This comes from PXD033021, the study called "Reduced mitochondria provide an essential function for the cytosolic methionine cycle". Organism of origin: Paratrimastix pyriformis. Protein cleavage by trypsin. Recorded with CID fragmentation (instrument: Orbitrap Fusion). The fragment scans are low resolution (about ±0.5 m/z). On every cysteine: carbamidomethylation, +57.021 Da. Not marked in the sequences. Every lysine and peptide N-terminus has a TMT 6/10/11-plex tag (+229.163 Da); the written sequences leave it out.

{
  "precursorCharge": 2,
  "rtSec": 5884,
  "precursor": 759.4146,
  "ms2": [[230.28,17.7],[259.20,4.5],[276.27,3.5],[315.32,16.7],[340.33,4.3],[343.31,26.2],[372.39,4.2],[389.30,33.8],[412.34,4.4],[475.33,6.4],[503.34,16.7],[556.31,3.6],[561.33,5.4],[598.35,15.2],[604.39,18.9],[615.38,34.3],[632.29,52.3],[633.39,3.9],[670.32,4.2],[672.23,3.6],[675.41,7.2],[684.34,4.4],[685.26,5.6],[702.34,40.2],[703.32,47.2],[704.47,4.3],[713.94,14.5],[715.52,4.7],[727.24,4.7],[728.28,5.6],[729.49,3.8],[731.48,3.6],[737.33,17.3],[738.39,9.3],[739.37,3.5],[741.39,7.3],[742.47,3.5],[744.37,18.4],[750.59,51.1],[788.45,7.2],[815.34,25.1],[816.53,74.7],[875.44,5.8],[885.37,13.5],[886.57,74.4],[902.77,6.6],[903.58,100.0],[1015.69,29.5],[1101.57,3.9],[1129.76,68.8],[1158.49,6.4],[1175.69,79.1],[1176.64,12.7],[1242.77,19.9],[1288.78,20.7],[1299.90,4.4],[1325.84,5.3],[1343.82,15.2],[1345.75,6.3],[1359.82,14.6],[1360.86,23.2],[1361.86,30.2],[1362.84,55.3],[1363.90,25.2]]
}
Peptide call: LCEALSPEITR
Reliability: 99%
Competing matches: n/a
PTMs: only the fixed ones
Protein match: Serine/threonine-protein phosphatase 2A 65 kDa regulatory subunit A beta (PAPYR_3835, A0ABQ8ULQ0)
Location: 280-290
Species: Paratrimastix pyriformis
Identified fragments: 903.58 b6, 1175.69 y10, 816.53 b5, 886.57 y8, 1129.76 b8, 632.29 b3, 750.59 precursor-H2O++, 703.32 b4, 702.34 y6, 615.38 y5, 389.30 y3, 1015.69 y9, 343.31 b1, 815.34 y7, 1242.77 b9, 604.39 a3, 503.34 b2, 315.32 a1, 598.35 y5-NH3, 1343.82 b10, 885.37 b6-H2O, 1176.64 y10 M+1, 788.45 a5, 675.41 a4, 1158.49 y10-NH3, 475.33 a2, 1325.84 b10-H2O, 259.20 y2-NH3, 684.34 y6-H2O, 704.47 b4 M+1, 372.39 y3-NH3, 1101.57 a8, 633.39 b3 M+1, 276.27 y2